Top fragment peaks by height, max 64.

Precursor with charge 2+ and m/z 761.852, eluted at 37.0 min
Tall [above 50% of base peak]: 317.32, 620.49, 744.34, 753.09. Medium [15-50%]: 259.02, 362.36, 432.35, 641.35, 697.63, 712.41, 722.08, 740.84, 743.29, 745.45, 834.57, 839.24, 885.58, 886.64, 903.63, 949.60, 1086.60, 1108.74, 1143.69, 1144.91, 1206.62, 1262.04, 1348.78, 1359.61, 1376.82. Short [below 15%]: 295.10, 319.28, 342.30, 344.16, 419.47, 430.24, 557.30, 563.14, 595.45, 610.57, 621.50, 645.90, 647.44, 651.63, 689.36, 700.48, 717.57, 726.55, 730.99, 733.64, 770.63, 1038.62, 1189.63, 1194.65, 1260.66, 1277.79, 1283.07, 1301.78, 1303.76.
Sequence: EIHGHDVDGMDLGK - 0.99
Modified residues: none
Calculated monoisotopic mass: 1521.6882 Da
Explained intensity: 45%
Cleavages seen: 8 of 13
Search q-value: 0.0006
Taxon: Mus musculus
Annotated peaks:
| m/z | ion |
|---|---|
| 317.32 | y(3) |
| 362.36 | b(3)-H2O |
| 432.35 | y(4) |
| 620.49 | y(6) |
| 621.50 | y(6) isotope |
| 689.36 | b(6) |
| 697.63 | y(13)++ |
| 753.09 | parent-H2O++ |
| 834.57 | y(8) |
| 885.58 | b(8)-H2O |
| 886.64 | b(8)-H2O isotope |
| 903.63 | b(8) |
| 949.60 | y(9) |
| 1086.60 | y(10) |
| 1143.69 | y(11) |
| 1206.62 | b(11) |
| 1301.78 | b(12)-H2O |
| 1348.78 | a(13) |
| 1376.82 | b(13) or y(13)-NH3 |

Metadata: Sample from Mus musculus. Digestion: trypsin. Peptides were fragmented with CID and the spectra were recorded on LTQ Orbitrap Elite. The fragment scans are low resolution (about ±0.5 m/z).